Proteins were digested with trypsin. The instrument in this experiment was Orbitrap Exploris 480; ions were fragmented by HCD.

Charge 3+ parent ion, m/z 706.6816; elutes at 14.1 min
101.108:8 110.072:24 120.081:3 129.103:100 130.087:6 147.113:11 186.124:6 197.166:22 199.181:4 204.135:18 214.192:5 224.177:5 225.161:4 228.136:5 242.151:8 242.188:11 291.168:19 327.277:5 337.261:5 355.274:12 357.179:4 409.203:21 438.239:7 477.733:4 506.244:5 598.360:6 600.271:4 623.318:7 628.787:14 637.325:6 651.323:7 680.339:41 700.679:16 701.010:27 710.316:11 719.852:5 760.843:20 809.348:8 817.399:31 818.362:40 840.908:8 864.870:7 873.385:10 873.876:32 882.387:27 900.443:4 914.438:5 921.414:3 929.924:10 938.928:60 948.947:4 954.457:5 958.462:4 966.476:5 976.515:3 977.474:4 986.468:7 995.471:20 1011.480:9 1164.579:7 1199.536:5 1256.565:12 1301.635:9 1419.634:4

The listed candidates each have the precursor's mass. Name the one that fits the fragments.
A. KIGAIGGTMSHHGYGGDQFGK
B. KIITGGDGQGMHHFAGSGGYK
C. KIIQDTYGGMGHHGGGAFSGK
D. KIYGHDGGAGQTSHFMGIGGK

Option: C; peptide: KIIQDTYGGMGHHGGGAFSGK. How many b and y ions match? 7 for A, 7 for B, 34 for C and 6 for D.

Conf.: 99%
Peak identities: 101.11 = a1, 110.07 = imm(H), 120.08 = imm(F), 129.10 = y1-18, 130.09 = y1-17, 147.11 = y1, 186.12 = y2-18, 204.14 = y2, 214.19 = a2, 224.18 = b2-18, 225.16 = b2-17, 242.15 = internal IQ, 242.19 = b2, 291.17 = y3, 327.28 = a3, 337.26 = b3-18, 355.27 = b3, 357.18 = internal IQD, 409.20 = y9^2, 438.24 = y4, 477.73 = y10^2, 506.24 = y11^2, 598.36 = b5, 600.27 = y13^2, 623.32 = y7, 628.79 = y14^2, 651.32 = b12^2, 680.34 = y8, 700.68 = precursor-18^3, 701.01 = precursor-17^3, 710.32 = y15^2, 719.85 = b13^2, 760.84 = y16^2, 809.35 = y17-18^2, 817.40 = y9, 818.36 = y17^2, 840.91 = b17^2, 873.39 = y18-18^2, 873.88 = y18-17^2, 882.39 = y18^2, 914.44 = b18^2, 929.92 = y19-18^2, 938.93 = y19^2, 948.95 = b19-18^2, 954.46 = y10, 976.52 = b9, 986.47 = b20^2, 995.47 = y20^2, 1011.48 = y11, 1164.58 = b11, 1199.54 = y13, 1256.57 = y14, 1301.64 = b12, 1419.63 = y15